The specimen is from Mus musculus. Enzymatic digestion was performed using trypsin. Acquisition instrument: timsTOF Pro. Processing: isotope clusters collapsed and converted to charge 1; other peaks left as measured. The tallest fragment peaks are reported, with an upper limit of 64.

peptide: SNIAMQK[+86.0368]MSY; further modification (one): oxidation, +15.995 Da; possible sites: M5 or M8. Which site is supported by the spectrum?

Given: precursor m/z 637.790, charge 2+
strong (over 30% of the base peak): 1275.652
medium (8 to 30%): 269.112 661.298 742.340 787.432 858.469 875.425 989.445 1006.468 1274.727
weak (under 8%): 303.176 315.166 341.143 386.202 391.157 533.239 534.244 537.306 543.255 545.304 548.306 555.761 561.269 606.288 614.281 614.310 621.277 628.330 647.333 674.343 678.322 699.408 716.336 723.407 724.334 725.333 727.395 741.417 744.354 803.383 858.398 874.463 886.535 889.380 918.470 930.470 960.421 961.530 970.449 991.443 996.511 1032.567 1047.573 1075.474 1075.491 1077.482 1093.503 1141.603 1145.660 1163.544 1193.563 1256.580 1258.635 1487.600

When tested against b6 at 661.298, y5 at 742.340 and b7 at 875.425, the placement at M5 holds and the placement at M8 does not. The site turns out to be M5: SNIAM[+15.9949]QK[+86.0368]MSY.

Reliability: very likely, 90%
Identified fragments: 269.11 = y2, 315.17 = b3, 386.20 = b4, 533.24 = b5, 561.27 = int. AM[+15.9949]QK[+86.0368], 614.28 = y4, 621.28 = int. M[+15.9949]QK[+86.0368]M, 661.30 = b6, 724.33 = y5-H2O, 742.34 = y5, 858.40 = b7-NH3, 875.43 = b7, 889.38 = y6, 960.42 = y7, 989.45 = b8-NH3, 1006.47 = b8, 1075.49 = b9-H2O, 1093.50 = b9